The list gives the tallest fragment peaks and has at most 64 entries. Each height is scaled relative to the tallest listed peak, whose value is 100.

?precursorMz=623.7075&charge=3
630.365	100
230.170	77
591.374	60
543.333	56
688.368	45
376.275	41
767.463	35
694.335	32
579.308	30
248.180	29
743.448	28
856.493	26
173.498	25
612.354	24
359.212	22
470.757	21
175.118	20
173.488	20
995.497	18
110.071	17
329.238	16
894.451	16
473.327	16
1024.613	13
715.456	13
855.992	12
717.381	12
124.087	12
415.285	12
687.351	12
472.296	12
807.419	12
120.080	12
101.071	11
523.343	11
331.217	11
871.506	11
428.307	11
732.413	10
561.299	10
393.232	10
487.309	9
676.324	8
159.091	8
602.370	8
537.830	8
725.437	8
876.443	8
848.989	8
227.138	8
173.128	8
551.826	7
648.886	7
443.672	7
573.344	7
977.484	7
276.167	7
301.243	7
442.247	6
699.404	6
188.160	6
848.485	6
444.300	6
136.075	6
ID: [TMT6plex]-EITN[Deamidated]GK[TMT6plex]PFFK[TMT6plex]
Estimated probability: 0.99
Elemental formula: C80[13C]12H144N15[15N]3O22
Monoisotopic mass: 1868.1016 Da
Cleavages seen: 7 of 9
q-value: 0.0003
Neutral mass: 1868.101 Da
Stretches of unproven order: G5-K6, P7-F8
Peak annotations:
| m/z | ion |
|---|---|
| 120.080 | imm. F |
| 230.170 | intact tag |
| 331.217 | a(1) |
| 359.212 | b(1) |
| 376.275 | y(1) |
| 444.300 | a(2) |
| 472.296 | b(2) |
| 523.343 | y(2) |
| 551.826 | b(6)++ |
| 573.344 | b(3) |
| 591.374 | y(6)++ |
| 648.886 | y(7)++ |
| 688.368 | b(4) |
| 699.404 | y(8)++ |
| 767.463 | y(4) |

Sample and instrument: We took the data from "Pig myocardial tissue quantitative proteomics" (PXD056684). Source organism: Sus scrofa domesticus. Sample details: strain: Large White; material: myocardial tissue. The proteins were cleaved with trypsin. For these measurements the instrument was Orbitrap Fusion and fragmentation was done by HCD.